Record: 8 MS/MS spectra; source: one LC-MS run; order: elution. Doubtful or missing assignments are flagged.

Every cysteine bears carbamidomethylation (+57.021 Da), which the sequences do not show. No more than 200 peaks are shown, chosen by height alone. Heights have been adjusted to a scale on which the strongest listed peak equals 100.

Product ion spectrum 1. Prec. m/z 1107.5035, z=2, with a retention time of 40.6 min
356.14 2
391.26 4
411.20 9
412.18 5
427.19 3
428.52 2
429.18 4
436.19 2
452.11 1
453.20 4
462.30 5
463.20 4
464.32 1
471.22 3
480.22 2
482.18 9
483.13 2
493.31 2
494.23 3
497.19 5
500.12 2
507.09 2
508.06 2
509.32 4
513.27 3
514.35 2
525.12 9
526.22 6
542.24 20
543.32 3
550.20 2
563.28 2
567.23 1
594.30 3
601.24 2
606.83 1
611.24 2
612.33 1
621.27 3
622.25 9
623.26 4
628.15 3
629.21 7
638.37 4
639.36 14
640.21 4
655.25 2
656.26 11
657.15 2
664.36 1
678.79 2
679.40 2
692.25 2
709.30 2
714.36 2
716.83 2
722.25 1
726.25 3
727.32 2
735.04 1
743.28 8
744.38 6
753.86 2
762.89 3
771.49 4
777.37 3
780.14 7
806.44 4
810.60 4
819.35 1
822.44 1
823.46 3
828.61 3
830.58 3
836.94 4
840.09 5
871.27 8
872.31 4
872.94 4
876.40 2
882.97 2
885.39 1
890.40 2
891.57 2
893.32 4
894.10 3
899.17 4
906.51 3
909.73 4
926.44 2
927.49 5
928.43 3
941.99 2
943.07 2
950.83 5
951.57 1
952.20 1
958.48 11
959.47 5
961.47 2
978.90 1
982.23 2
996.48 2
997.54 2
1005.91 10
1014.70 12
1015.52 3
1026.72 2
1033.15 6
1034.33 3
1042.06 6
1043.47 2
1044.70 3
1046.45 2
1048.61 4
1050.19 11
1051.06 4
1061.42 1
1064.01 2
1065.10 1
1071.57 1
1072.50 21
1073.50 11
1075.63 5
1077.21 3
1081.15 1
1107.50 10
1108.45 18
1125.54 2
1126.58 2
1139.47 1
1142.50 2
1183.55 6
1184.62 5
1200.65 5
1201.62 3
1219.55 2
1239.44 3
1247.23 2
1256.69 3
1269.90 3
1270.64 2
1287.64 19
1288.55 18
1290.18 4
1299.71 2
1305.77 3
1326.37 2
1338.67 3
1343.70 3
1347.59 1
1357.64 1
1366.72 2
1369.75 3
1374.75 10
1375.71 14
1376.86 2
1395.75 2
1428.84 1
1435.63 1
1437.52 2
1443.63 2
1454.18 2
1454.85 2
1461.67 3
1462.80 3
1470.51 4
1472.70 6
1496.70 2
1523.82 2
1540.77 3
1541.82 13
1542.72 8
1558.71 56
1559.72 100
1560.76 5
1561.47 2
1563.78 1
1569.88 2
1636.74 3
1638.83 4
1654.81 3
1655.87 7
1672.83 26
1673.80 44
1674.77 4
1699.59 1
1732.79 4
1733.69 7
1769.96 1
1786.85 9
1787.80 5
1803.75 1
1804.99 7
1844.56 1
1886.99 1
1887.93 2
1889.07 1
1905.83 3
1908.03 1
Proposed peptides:
- NAQ[Deamidated]NINPSSSQNSQNFATYK (confidence 0.35)
- N[Deamidated]AQNINPSSSQNSQNFATYK (confidence 0.30)
- NAQN[Deamidated]INPSSSQNSQNFATYK (confidence 0.30)
Peaks accounted for under the best match: [(411.20, "y3 or b4-H2O"), (429.18, "b4"), (482.18, "y4"), (483.13, "y4 M+1"), (525.12, "b5-NH3"), (542.24, "b5"), (543.32, "b5 M+1"), (638.37, "b6-H2O"), (639.36, "b6-NH3"), (640.21, "b6-NH3 M+1"), (656.26, "b6"), (657.15, "b6 M+1"), (743.28, "y6"), (927.49, "b9"), (928.43, "b9 M+1"), (958.48, "y8"), (959.47, "y8 M+1"), (996.48, "b10-H2O"), (1005.91, "y18-H2O 2+"), (1072.50, "y9"), (1073.50, "y9 M+1"), (1125.54, "b11-NH3"), (1126.58, "b11-NH3 M+1"), (1183.55, "y10-NH3"), (1184.62, "y10-NH3 M+1"), (1200.65, "y10"), (1201.62, "y10 M+1"), (1239.44, "b12-NH3"), (1256.69, "b12"), (1270.64, "y11-NH3"), (1287.64, "y11"), (1288.55, "y11 M+1"), (1343.70, "b13"), (1374.75, "y12"), (1461.67, "y13"), (1540.77, "y14-H2O"), (1558.71, "y14"), (1654.81, "y15-H2O"), (1672.83, "y15"), (1732.79, "b16"), (1786.85, "b17-NH3"), (1787.80, "b17-NH3 M+1")]

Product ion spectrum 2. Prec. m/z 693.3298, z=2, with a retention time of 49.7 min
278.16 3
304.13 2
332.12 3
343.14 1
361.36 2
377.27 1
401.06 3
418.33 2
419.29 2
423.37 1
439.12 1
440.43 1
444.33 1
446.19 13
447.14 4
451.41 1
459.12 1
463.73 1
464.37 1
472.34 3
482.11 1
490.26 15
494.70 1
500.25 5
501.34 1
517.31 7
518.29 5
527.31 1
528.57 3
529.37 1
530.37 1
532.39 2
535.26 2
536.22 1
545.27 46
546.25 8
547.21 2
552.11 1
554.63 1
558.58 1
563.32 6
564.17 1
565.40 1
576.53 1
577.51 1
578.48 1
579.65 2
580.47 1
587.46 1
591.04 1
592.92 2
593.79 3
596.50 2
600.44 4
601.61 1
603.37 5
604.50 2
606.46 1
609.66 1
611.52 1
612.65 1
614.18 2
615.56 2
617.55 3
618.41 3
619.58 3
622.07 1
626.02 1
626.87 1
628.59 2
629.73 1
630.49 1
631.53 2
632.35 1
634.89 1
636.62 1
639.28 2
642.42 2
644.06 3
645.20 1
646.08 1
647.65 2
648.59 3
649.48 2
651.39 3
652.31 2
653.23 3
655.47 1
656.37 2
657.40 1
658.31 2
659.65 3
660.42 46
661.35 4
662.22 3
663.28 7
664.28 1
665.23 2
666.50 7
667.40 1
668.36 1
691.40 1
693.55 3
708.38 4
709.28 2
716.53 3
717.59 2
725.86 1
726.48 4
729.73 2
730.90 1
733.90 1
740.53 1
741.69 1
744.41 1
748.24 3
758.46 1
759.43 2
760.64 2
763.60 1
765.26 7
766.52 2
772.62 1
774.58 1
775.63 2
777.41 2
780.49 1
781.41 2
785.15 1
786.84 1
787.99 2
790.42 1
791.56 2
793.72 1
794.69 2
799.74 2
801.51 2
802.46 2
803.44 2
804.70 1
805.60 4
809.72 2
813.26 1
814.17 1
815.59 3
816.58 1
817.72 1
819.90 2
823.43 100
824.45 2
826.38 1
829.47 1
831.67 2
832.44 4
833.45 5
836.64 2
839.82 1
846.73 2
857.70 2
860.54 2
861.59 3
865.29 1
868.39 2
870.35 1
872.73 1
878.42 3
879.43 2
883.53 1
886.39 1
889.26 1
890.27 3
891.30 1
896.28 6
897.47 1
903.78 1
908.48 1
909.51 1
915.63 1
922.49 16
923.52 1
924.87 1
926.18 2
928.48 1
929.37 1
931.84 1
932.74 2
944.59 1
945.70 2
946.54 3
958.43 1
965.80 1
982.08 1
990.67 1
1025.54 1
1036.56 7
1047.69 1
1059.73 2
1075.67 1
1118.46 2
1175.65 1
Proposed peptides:
- EGYNVYGIES[Formyl]VK (confidence 0.85)
PTMs: formylation on S10
Monoisotopic mass: 1384.6511 Da
Error: -4.3 ppm
Backbone bonds with an ion: 7 of 11
Peaks accounted for: [(332.12, "b3-H2O"), (361.36, "y3"), (446.19, "b4-H2O"), (472.34, "y4-H2O"), (490.26, "y4"), (535.26, "a5"), (545.27, "b5-H2O"), (563.32, "b5"), (564.17, "b5 M+1"), (603.37, "y5"), (604.50, "y5 M+1"), (660.42, "y6"), (661.35, "y6 M+1"), (708.38, "b6-H2O"), (726.48, "b6"), (765.26, "b7-H2O"), (823.43, "y7"), (824.45, "y7 M+1"), (878.42, "b8-H2O"), (922.49, "y8"), (923.52, "y8 M+1"), (1036.56, "y9")]

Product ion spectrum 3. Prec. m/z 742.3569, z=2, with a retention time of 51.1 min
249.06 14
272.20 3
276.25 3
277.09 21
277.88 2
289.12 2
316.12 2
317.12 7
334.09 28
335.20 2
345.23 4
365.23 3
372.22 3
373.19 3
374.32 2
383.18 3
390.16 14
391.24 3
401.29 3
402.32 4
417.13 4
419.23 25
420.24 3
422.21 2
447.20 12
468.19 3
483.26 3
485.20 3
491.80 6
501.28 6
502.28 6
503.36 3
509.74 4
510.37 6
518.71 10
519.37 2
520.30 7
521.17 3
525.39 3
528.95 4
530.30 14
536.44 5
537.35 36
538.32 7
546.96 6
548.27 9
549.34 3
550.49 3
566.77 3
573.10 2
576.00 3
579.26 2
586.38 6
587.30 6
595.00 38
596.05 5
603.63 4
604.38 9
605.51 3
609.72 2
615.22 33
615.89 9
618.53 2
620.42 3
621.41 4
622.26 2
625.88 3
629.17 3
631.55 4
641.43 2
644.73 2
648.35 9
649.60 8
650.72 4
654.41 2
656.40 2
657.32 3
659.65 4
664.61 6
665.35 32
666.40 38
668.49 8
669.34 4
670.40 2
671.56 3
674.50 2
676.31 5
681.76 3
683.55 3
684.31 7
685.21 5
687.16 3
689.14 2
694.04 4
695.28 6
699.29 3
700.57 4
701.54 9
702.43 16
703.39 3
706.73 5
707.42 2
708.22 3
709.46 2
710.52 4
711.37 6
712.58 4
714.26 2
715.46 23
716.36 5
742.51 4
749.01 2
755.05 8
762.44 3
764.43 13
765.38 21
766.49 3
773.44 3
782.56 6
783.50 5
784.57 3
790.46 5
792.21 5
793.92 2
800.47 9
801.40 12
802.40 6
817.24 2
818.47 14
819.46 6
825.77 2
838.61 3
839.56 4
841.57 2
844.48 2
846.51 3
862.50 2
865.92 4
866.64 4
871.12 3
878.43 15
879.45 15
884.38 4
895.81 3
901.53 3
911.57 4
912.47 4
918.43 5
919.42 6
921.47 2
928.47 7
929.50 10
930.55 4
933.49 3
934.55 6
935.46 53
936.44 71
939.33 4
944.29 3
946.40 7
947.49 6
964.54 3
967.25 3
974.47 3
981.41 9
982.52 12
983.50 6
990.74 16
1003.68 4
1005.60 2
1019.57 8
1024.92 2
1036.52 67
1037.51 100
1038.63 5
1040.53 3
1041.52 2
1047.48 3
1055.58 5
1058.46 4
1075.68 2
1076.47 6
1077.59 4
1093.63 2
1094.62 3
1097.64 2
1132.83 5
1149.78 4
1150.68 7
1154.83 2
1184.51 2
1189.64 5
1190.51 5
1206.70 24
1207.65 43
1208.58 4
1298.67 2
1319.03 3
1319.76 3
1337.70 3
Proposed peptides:
- FEGLTGNVQ[Deamidated]FNEK (confidence 0.70)
- FEGLTGN[Deamidated]VQFNEK (confidence 0.15)
- FEGLTGNVQFNEK via the M+1 peak (confidence 0.05)
Peaks accounted for under the best match: [(249.06, "a2"), (276.25, "y2"), (277.09, "b2"), (316.12, "b3-H2O"), (334.09, "b3"), (390.16, "y3"), (391.24, "y3 M+1"), (419.23, "a4"), (447.20, "b4"), (530.30, "b5-H2O"), (537.35, "y4"), (538.32, "y4 M+1"), (548.27, "b5"), (549.34, "b5 M+1"), (587.30, "b6-H2O"), (604.38, "y11 2+"), (648.35, "y5-H2O"), (666.40, "y5"), (702.43, "b7-NH3"), (703.39, "b7-NH3 M+1"), (765.38, "y6"), (766.49, "y6 M+1"), (800.47, "b8-H2O"), (801.40, "b8-NH3"), (802.40, "b8-NH3 M+1"), (818.47, "b8"), (819.46, "b8 M+1"), (879.45, "y7"), (918.43, "y8-H2O"), (929.50, "b9-H2O"), (930.55, "b9-H2O M+1"), (936.44, "y8"), (1019.57, "y9-H2O"), (1037.51, "y9"), (1038.63, "y9 M+1"), (1094.62, "b10"), (1189.64, "y11-H2O"), (1207.65, "y11"), (1337.70, "b12")]

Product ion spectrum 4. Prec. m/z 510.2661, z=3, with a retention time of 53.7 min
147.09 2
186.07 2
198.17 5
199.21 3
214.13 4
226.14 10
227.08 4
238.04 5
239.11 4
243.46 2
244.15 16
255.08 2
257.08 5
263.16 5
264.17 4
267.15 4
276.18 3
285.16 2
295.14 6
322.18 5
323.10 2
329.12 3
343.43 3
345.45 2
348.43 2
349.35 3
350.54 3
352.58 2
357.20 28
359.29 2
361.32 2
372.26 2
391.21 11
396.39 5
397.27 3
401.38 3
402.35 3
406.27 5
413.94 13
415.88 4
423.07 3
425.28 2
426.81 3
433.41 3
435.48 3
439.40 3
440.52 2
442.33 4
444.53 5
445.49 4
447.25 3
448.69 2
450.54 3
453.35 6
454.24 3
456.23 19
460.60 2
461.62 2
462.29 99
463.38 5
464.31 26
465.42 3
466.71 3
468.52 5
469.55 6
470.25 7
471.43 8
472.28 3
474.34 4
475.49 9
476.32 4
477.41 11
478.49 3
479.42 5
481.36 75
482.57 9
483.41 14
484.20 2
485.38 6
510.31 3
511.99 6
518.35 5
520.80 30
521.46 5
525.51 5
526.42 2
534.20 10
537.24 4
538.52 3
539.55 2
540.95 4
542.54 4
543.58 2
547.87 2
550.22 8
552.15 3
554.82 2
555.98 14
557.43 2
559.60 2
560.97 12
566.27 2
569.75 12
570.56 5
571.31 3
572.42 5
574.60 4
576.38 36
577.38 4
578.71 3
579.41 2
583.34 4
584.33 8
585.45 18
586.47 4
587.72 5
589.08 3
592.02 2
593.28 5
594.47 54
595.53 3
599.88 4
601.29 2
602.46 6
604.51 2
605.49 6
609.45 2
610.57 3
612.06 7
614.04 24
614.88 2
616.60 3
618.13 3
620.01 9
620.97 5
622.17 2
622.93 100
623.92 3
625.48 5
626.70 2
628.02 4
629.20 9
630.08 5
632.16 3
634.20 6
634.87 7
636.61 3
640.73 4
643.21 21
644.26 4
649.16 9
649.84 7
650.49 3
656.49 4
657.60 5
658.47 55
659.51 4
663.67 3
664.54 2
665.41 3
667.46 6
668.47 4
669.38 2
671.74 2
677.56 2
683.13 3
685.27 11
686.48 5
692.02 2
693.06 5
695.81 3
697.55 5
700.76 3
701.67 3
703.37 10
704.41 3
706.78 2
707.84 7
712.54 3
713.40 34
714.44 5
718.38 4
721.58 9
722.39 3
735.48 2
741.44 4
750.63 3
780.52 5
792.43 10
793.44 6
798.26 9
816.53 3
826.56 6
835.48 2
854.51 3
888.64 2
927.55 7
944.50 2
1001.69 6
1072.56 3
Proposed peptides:
- GSS[Dehydrated]AGFLTLHNAFPK (confidence 0.70)
- GS[Dehydrated]SAGFLTLHNAFPK (confidence 0.20)
Peaks accounted for under the best match: [(147.09, "y1"), (214.13, "b3"), (226.14, "y2-H2O"), (244.15, "y2"), (285.16, "b4"), (357.20, "y6 2+"), (391.21, "y3"), (413.94, "y7 2+"), (462.29, "y4"), (463.38, "y4 M+1"), (464.31, "y8 2+"), (477.41, "b10 2+"), (520.80, "y9 2+"), (534.20, "b11 2+"), (560.97, "b12-H2O 2+"), (569.75, "b12 2+"), (576.38, "y5"), (577.38, "y5 M+1"), (585.45, "y10-H2O 2+"), (594.47, "y10 2+"), (614.04, "y11-H2O 2+"), (622.93, "y11 2+"), (643.21, "b13 2+"), (658.47, "y12 2+"), (703.37, "b8"), (704.41, "b8 M+1"), (713.40, "y6"), (714.44, "y6 M+1"), (927.55, "y8")]

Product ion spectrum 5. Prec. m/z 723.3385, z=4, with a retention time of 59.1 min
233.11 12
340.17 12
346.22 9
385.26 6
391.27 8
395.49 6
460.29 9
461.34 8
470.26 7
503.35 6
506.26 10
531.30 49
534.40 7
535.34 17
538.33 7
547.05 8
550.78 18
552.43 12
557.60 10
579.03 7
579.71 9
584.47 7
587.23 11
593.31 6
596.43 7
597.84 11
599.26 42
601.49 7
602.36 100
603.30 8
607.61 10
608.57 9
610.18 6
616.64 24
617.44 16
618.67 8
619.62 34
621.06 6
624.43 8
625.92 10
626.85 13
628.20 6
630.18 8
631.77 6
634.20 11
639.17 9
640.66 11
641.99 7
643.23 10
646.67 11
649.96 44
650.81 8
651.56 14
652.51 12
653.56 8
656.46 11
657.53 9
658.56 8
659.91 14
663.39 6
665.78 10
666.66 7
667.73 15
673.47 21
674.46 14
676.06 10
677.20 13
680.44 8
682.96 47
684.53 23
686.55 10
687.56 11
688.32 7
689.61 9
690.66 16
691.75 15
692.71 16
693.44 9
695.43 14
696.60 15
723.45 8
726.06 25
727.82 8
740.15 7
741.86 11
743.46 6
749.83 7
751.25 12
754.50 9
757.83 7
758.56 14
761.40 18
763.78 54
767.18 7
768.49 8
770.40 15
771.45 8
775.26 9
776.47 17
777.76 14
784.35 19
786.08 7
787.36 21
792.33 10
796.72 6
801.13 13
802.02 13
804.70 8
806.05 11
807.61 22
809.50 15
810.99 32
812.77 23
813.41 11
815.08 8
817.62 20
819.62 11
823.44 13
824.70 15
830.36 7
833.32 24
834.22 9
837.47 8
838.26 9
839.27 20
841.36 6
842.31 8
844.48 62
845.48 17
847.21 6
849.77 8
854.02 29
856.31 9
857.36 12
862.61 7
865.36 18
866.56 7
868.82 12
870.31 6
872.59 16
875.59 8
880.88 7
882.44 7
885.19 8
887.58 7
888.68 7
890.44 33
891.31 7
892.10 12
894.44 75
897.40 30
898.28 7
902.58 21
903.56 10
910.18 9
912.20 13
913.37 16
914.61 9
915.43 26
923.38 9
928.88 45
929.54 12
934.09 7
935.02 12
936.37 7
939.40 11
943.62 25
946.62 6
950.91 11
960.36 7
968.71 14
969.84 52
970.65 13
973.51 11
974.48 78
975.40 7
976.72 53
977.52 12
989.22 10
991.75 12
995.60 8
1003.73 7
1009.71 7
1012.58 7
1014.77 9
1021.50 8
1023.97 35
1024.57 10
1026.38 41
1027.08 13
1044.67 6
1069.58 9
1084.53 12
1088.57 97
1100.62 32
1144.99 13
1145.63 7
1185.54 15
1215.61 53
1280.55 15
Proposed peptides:
- KN[Deamidated]ANQFEGNDRYEGYCVELAAEIAK (confidence 0.40)
- KNAN[Deamidated]QFEGNDRYEGYCVELAAEIAK (confidence 0.35)
- KNANQ[Deamidated]FEGNDRYEGYCVELAAEIAK (confidence 0.15)
Peaks accounted for under the best match: [(460.29, "y4"), (531.30, "y5"), (602.36, "y6"), (603.30, "y6 M+1"), (649.96, "b16 3+"), (682.96, "b17 3+"), (763.78, "b19 3+"), (784.35, "b13 2+"), (810.99, "b21 3+"), (833.32, "b7"), (834.22, "b7 M+1"), (844.48, "y8"), (845.48, "y8 M+1"), (890.44, "b8"), (891.31, "b8 M+1"), (894.44, "b15 2+"), (943.62, "y9"), (974.48, "b16 2+"), (1023.97, "b17 2+"), (1088.57, "b18 2+"), (1144.99, "b19 2+"), (1280.55, "b22 2+")]

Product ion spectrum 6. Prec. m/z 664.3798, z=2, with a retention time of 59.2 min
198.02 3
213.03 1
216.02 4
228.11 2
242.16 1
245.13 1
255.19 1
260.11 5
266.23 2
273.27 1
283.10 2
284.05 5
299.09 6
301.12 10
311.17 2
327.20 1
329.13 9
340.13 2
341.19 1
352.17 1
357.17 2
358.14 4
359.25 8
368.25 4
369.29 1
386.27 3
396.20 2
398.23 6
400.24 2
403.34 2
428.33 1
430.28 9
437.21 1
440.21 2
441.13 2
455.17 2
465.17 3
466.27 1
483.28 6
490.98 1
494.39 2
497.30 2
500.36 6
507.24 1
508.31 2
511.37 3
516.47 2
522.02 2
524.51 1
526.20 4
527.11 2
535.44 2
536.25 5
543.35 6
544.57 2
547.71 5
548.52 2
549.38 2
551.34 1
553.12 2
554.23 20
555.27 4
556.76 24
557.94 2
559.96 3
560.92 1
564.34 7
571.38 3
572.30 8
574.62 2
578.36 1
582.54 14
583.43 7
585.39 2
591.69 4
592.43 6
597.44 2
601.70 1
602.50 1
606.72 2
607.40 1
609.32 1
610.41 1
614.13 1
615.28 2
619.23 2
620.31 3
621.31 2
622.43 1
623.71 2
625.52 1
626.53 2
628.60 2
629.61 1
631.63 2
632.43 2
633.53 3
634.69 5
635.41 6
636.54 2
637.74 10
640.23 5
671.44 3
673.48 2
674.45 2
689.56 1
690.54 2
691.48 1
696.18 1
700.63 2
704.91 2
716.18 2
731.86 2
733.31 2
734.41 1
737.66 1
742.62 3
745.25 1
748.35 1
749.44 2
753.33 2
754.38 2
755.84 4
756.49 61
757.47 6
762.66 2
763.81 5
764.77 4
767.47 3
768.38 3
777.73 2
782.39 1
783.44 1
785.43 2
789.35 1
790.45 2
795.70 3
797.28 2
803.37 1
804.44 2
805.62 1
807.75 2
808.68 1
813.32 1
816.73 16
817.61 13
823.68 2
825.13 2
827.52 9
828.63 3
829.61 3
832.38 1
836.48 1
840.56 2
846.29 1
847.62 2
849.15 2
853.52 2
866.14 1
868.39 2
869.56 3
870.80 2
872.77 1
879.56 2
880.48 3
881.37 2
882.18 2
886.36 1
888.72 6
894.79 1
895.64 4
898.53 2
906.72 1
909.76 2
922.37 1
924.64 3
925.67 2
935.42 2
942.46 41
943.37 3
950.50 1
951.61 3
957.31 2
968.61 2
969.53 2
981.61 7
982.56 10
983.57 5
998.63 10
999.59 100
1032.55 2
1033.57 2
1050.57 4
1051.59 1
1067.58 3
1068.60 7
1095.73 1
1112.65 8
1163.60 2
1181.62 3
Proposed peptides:
- GSALGN[Deamidated]AVNLAVLK (confidence 0.95)
PTMs: deamidation on N6
Monoisotopic mass: 1326.7507 Da
Error: -4.3 ppm
Backbone bonds with an ion: 11 of 13
Peaks accounted for: [(198.02, "b3-H2O"), (216.02, "b3"), (260.11, "y2"), (301.12, "a4"), (311.17, "b4-H2O"), (329.13, "b4"), (359.25, "y3"), (368.25, "b5-H2O"), (369.29, "b5-H2O M+1"), (386.27, "b5"), (430.28, "y4"), (483.28, "b6-H2O"), (543.35, "y5"), (554.23, "b7-H2O"), (556.76, "y11 2+"), (572.30, "b7"), (671.44, "b8"), (756.49, "y7"), (757.47, "y7 M+1"), (827.52, "y8"), (828.63, "y8 M+1"), (880.48, "b10-H2O"), (881.37, "b10-H2O M+1"), (942.46, "y9"), (943.37, "y9 M+1"), (982.56, "y10-NH3"), (983.57, "y10-NH3 M+1"), (999.59, "y10"), (1050.57, "b12-H2O"), (1051.59, "b12-H2O M+1"), (1068.60, "b12"), (1112.65, "y11"), (1163.60, "b13-H2O"), (1181.62, "b13")]

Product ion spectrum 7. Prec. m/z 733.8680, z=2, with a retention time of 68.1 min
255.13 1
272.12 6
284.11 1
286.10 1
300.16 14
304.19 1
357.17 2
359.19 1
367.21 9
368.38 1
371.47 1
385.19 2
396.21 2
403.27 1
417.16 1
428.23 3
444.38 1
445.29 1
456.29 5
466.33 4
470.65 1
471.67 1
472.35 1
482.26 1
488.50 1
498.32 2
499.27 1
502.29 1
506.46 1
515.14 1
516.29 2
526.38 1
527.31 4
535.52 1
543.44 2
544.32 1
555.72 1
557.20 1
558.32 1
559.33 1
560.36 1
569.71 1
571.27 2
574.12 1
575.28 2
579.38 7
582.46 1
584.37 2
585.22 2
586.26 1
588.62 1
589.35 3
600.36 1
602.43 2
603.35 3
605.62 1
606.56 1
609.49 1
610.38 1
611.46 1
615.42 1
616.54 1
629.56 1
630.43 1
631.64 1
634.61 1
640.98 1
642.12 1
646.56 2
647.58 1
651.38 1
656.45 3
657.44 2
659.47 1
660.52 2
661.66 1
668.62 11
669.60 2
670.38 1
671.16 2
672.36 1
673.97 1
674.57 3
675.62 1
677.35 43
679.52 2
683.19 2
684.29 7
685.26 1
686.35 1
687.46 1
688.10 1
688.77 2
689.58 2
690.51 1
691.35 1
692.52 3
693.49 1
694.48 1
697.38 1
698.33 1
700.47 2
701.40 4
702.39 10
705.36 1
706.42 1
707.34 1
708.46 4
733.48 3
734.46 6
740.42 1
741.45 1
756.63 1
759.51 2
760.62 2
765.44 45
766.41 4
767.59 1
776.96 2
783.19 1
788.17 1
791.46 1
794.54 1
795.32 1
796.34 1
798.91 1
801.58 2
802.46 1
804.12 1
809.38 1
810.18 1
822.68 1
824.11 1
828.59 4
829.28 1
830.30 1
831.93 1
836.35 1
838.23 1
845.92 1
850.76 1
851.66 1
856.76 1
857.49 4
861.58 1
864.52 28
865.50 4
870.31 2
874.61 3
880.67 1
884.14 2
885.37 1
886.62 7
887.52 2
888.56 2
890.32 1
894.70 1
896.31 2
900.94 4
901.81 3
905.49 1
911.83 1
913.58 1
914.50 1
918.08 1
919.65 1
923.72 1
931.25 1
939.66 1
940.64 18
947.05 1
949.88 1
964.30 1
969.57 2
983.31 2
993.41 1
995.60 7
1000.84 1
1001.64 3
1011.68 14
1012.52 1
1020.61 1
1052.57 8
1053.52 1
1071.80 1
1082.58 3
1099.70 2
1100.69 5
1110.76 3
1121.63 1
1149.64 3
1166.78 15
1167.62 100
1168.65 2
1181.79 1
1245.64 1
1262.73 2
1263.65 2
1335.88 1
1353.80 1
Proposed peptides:
- IWN[Deamidated]GMVGELVYGK (confidence 0.99)
PTMs: deamidation on N3
Monoisotopic mass: 1465.7275 Da
Error: -4.1 ppm
Backbone bonds with an ion: 11 of 12
Peaks accounted for: [(272.12, "a2"), (300.16, "b2"), (367.21, "y3"), (368.38, "y3 M+1"), (466.33, "y4"), (575.28, "a5"), (579.38, "y5"), (584.37, "y11 2+"), (603.35, "b5"), (668.62, "y12-H2O 2+"), (677.35, "y12 2+"), (684.29, "b6-H2O"), (685.26, "b6-H2O M+1"), (702.39, "b6"), (708.46, "y6"), (759.51, "b7"), (765.44, "y7"), (766.41, "y7 M+1"), (864.52, "y8"), (865.50, "y8 M+1"), (995.60, "y9"), (1001.64, "b9"), (1052.57, "y10"), (1053.52, "y10 M+1"), (1082.58, "b10-H2O"), (1100.69, "b10"), (1149.64, "y11-H2O"), (1167.62, "y11"), (1168.65, "y11 M+1"), (1263.65, "b11")]

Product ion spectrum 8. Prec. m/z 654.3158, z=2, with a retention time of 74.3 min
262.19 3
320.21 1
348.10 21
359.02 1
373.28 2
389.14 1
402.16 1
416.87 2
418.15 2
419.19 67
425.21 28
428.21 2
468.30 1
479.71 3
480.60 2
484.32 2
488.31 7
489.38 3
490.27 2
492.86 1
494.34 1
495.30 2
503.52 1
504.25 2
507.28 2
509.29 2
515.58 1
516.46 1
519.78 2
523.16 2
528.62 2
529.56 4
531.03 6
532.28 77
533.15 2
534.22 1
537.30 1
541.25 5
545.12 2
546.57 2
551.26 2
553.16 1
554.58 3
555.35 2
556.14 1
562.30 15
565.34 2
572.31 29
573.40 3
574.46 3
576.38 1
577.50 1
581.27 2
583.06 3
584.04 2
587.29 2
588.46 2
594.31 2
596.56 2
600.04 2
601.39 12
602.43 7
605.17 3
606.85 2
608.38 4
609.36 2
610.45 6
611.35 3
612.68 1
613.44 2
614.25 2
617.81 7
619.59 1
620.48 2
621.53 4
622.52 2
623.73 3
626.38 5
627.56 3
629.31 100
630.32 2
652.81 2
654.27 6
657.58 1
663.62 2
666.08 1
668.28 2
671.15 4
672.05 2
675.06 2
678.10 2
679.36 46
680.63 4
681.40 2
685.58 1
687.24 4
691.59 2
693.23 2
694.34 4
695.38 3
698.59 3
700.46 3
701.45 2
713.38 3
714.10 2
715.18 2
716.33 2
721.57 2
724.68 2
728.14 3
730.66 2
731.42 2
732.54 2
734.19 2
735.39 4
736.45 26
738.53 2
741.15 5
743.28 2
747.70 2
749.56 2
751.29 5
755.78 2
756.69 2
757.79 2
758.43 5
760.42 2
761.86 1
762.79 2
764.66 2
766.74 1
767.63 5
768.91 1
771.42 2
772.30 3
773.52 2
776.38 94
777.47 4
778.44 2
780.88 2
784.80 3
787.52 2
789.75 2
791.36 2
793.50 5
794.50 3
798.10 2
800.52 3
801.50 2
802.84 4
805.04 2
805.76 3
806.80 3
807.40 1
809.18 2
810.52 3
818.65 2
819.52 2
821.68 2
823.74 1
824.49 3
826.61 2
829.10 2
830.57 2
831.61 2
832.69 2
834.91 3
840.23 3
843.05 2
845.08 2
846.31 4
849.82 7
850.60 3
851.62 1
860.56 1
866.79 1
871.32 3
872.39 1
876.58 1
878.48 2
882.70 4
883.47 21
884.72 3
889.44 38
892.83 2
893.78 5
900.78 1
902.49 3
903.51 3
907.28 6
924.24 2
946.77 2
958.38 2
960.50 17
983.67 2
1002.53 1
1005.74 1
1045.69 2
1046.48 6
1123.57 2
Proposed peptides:
- [Formyl]-GVYAIFGFYDK (confidence 0.90)
PTMs: formylation on the N-terminus
Monoisotopic mass: 1306.6234 Da
Error: -4.8 ppm
Backbone bonds with an ion: 8 of 10
Peaks accounted for: [(262.19, "y2"), (348.10, "b3"), (419.19, "b4"), (425.21, "y3"), (532.28, "b5"), (533.15, "b5 M+1"), (562.30, "y9 2+"), (572.31, "y4"), (573.40, "y4 M+1"), (629.31, "y5"), (630.32, "y5 M+1"), (679.36, "b6"), (736.45, "b7"), (776.38, "y6"), (777.47, "y6 M+1"), (883.47, "b8"), (889.44, "y7"), (960.50, "y8"), (1046.48, "b9")]

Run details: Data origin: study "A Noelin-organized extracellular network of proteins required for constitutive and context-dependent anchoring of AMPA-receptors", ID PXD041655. Species listed for the study: Mus musculus and Rattus norvegicus. Recorded for this sample: method: Orbitrap Elite, nanoLC-MS/MS, CID top-10, positive; genotype: wild type; treatment: affinity purification with anti-GluA1-4 antibody mix. The proteins had been digested by trypsin. Fragmentation was done with CID. Fragment m/z values are accurate only to about 0.5.